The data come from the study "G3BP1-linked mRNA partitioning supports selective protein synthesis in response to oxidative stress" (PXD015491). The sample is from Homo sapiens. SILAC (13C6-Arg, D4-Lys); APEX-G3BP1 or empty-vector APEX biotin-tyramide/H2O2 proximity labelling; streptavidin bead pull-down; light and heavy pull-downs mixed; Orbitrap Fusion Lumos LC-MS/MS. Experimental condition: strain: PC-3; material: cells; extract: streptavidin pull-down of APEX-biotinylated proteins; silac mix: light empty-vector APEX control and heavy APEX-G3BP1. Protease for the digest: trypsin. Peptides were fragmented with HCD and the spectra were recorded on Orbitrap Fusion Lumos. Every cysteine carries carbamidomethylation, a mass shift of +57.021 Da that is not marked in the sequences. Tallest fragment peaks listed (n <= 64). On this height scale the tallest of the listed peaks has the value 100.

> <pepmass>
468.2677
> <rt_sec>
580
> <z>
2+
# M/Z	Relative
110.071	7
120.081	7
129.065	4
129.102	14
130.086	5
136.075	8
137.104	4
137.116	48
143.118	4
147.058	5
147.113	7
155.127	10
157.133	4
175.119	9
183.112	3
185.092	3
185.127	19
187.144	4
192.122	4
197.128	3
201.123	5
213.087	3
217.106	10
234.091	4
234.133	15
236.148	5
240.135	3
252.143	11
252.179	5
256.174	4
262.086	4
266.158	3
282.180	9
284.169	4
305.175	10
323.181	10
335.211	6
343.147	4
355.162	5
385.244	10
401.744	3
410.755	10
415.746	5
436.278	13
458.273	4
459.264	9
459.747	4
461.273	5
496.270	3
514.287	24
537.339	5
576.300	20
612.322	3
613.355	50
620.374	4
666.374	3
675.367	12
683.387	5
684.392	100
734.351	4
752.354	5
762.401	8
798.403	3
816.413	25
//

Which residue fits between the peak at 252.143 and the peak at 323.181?
Taking the difference yields 71.038, in agreement with alanine (A), residue mass 71.037.

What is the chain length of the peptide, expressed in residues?
Peptide length = 8 residues.

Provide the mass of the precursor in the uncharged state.
934.521 Da, i.e. (m/z − 1.00728) × 2.

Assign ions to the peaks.
y6	684.392
y5	613.355
y4	514.287
y1	185.127
b2-H2O	234.133
b2	252.143
y7++	410.755
y3	385.244
b3	323.181
parent-H2O++	459.264
int(SL)	201.123
int(SL-H2O)	183.112

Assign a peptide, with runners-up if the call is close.
DK(+8.01)AVESLR(+10.01) [0.99]